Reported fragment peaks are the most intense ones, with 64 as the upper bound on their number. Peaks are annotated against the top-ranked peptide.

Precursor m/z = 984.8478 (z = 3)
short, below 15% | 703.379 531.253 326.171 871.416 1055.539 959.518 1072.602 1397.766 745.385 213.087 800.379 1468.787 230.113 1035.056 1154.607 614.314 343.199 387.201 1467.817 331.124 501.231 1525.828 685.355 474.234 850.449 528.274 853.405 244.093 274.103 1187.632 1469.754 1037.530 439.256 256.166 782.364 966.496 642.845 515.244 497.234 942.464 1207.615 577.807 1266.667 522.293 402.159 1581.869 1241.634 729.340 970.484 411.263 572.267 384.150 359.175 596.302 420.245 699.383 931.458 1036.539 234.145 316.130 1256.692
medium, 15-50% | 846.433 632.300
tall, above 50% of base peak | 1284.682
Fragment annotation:
ion	m/z
y12	1284.682
y8	846.433
y6	632.300
y5	531.253
int. LPD	326.171
b10	871.416
b12	1055.539
y9	959.518
y10	1072.602
y13	1397.766
y7	745.385
int. PD	213.087
b9	800.379
b13	1154.607
b7	614.314
b4	343.199
y3	387.201
int. ASDG	331.124
y15	1525.828
y4	474.234
b10-H2O	853.405
int. GEG	244.093
int. ASD	274.103
y11	1187.632
b12-H2O	1037.530
int. LPDL	439.256
b3	256.166
b9-H2O	782.364
b11-H2O	966.496
y12^2	642.845
b6	515.244
b6-H2O	497.234
y12-H2O	1266.667
b14	1241.634
b8	729.340
b7-H2O	596.302
y13^2	699.383
Likeliest peptide: ALASDGVDAALAVSGEGALPDLITLTGSPDR
Conf.: very strong, 99%
Other candidates: none close
PTMs: none | Molecular formula: C126H210N34O47 | Calculated monoisotopic mass: 2951.5088 Da | Precursor error: +4.3 ppm | Explained intensity: 74% | From protein: Oxidoreductase (FRAAL3434, Q0RK80) | Organism: Frankia alni | Measured neutral mass: 2951.522 Da | Stretches of unproven order: A1-A3, D5-G6, L11-A12, G15-E16, G17-A18, P29-R31

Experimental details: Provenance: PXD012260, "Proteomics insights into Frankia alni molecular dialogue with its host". The sample derives from Frankia alni ACN14a. Conditions of this sample: strain: ACN14a. Digestion protease: trypsin. The mass spectrometer used for acquisition was Q Exactive.